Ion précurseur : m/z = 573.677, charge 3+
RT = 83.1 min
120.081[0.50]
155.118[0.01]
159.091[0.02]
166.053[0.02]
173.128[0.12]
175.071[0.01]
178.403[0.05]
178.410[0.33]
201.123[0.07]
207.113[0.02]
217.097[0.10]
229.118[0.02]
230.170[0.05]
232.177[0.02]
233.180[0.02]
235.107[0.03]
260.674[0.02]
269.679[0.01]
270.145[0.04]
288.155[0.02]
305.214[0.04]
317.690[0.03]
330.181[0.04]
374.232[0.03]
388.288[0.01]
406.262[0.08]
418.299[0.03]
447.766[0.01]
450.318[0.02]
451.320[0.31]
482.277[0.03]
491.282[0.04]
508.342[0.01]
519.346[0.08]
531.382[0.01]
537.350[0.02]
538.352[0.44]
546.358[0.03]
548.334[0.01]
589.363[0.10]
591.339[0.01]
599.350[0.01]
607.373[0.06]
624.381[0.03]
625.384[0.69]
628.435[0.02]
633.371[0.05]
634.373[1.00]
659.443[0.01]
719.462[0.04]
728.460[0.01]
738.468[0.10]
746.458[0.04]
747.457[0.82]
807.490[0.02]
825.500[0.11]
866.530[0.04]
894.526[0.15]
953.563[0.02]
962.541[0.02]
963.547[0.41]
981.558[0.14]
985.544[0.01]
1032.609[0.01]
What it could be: {"[TMTpro]-TIDIFSLSSK[TMTpro]": 0.99}
Mods: a TMTpro tag on the N-terminus and a TMTpro tag on K10
Calculated mass: 1718.0111 Da
Matched intensity: 82%
Source protein: Zinc finger MYM-type protein 1 (ZMYM1, Q5SVZ6)
Taxon: Homo sapiens
Precursor neutral mass: 1718.009 Da
Explained peaks:
mz,ion
634.37,b3
747.46,b4
625.38,y3
120.08,immonium F
538.35,y2
963.55,b6-H2O
451.32,y1
894.53,b5
981.56,b6
173.13,internal SL-CO
825.50,y5
738.47,y4
217.10,internal FS-H2O
519.35,b2
406.26,b1
201.12,internal SL
607.37,y3-H2O
866.53,a5
719.46,a4
305.21,cleaved tag
270.15,internal SLS-H2O
235.11,internal FS
807.49,y5-H2O
288.16,internal SLS
207.11,internal FS-CO
229.12,internal ID
953.56,a6
260.67,y2-H2O++
175.07,internal SS
269.68,y2++

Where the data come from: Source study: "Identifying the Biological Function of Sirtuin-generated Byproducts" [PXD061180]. The sample analysed here came from Homo sapiens. Digestion of the proteins employed trypsin. Acquisition details: instrument Orbitrap Fusion Lumos, fragmentation HCD.